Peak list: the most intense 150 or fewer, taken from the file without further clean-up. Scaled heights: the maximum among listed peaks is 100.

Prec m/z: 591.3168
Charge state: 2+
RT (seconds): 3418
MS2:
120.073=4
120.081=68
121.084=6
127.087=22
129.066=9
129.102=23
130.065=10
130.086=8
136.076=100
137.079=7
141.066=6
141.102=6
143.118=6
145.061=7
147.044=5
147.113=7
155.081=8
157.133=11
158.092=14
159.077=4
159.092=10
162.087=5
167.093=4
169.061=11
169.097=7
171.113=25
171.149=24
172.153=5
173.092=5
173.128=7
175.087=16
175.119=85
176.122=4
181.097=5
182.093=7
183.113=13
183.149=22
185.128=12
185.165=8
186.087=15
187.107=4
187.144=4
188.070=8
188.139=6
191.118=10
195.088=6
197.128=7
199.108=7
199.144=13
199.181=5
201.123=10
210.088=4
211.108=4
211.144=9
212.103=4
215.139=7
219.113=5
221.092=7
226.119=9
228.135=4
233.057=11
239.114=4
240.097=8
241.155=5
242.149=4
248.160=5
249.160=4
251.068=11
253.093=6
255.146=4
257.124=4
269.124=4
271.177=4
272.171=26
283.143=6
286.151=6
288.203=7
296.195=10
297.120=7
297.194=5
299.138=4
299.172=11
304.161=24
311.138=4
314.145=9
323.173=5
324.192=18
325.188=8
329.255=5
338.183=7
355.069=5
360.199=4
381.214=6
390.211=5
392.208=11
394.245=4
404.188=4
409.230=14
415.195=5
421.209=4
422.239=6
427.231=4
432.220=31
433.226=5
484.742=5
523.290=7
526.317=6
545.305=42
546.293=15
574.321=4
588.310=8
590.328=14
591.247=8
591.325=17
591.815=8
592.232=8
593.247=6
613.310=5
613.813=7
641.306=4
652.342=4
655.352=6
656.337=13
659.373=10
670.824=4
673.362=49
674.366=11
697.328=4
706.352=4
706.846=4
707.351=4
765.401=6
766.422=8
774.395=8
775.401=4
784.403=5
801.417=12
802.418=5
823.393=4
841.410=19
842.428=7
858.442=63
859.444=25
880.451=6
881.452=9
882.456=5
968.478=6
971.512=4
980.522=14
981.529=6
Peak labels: y1-17 = 158.092; y1 = 175.119; y1 13C = 176.122; a2 = 183.113; b2 = 211.108; y2-18 = 286.151; a3 = 296.195; int. IGQ = 299.172; y2 = 304.161; int. GQQ = 314.145; b3 = 324.192; b4 = 381.214; y6-18(2+) = 392.208; y3-17 = 415.195; y7-17(2+) = 421.209; int. IGQQ = 427.231; y3 = 432.220; y3 13C = 433.226; y4 = 545.305; y5-18 = 655.352; y5-17 = 656.337; y5 = 673.362; y5 13C = 674.366; y6 = 801.417; y6 13C = 802.418; y7-17 = 841.410; y7 = 858.442; y7 13C = 859.444
Top hit: [Gln->pyro-Glu]-QVIGQQLQER
Confidence: 99%
Cleavages seen: 8 of 9; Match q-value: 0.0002; Measured neutral mass: 1180.619 Da; Residues the ladder does not order: Q1-V2

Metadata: Protein cleavage by trypsin.